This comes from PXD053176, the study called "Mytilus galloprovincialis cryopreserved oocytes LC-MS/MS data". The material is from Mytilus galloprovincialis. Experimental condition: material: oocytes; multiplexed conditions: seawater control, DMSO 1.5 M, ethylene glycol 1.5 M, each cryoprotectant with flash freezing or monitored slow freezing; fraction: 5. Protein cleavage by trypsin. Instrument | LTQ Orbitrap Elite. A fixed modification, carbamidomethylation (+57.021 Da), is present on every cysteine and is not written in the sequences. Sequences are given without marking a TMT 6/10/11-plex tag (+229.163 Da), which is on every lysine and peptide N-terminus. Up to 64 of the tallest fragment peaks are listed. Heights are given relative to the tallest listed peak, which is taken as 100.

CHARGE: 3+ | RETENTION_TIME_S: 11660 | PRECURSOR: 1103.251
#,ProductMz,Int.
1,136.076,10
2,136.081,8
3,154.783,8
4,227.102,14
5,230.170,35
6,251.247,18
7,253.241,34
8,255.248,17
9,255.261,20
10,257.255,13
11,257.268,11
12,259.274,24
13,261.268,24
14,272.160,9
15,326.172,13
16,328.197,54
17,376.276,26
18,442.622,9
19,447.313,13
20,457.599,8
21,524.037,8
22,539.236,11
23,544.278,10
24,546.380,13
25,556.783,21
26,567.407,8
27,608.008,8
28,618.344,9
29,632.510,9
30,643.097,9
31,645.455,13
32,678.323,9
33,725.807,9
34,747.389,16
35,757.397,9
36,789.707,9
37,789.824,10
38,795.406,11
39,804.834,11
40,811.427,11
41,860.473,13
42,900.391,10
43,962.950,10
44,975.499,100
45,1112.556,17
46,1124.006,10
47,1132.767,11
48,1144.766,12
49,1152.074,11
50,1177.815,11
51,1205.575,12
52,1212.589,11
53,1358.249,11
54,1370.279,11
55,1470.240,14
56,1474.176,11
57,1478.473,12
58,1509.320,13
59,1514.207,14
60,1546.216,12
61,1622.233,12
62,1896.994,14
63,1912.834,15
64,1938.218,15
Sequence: IMSGELDHLPEVAFYM(+15.99)VGGIEEVVAK (probable)
Mods: oxidation on M16
Elemental formula: C144[13C]8H241N31[15N]2O44S2
Theoretical neutral mass: 3306.7286 Da
Share of listed intensity explained: 33%
Cleavages seen: 10 of 25
Order taken from the database: I1-G4, L9-A13, F14-E22
Peak assignments: b(7) 975.499; intact tag 230.170; y(1) 376.276; b(8) 2+ 556.783; b(8) 1112.556; b(5) 747.389; y(4) 645.455; y(2) 447.313; y(3) 546.380; int. PEV 326.172; b(6) 860.473; b(13) 2+ 811.427; immonium Y 136.076; int. PEVAF 544.278; b(4) 618.344